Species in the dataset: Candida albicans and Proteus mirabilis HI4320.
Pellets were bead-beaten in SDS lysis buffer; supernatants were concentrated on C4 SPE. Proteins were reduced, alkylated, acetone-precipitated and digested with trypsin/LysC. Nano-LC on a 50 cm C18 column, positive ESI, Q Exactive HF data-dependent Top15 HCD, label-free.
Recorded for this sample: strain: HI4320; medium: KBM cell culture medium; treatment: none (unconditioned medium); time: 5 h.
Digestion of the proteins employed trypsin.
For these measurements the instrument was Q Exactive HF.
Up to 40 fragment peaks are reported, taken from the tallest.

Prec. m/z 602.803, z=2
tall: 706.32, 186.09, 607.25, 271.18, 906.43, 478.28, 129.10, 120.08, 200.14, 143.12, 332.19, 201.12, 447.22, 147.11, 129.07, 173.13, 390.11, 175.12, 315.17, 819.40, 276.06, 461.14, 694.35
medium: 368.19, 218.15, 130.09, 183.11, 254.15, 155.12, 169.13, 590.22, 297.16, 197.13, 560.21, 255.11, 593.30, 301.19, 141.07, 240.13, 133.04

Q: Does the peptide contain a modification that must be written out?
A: Yes, the peptide is modified: carbamidomethylation on C8.

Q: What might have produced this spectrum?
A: AGGLSIVC[Carbamidomethyl]DNAK (confidence 0.99)

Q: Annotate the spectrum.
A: 129.07 is b2, 129.10 is y1-H2O, 130.09 is y1-NH3, 133.04 is immonium C(cam), 147.11 is y1, 186.09 is b3, 200.14 is y2-H2O, 201.12 is y2-NH3, 218.15 is y2, 276.06 is internal-C[Carbamidomethyl]D, 315.17 is y3-NH3, 332.19 is y3, 368.19 is b5-H2O, 390.11 is internal-C[Carbamidomethyl]DN, 447.22 is y4, 461.14 is internal-C[Carbamidomethyl]DNA, 590.22 is y5-NH3, 607.25 is y5, 706.32 is y6, 819.40 is y7, 906.43 is y8

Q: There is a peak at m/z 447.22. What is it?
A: mz=447.22; ion=y4; description=the last 4 residues (DNAK), charge 1+

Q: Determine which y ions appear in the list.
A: y1, y2, y3, y4, y5, y6, y7 and y8.

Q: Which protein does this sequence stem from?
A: Aminotransferase (tyrB, B4EYI8, Proteus mirabilis), residues 256 to 267.

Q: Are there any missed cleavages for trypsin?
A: Count: 0.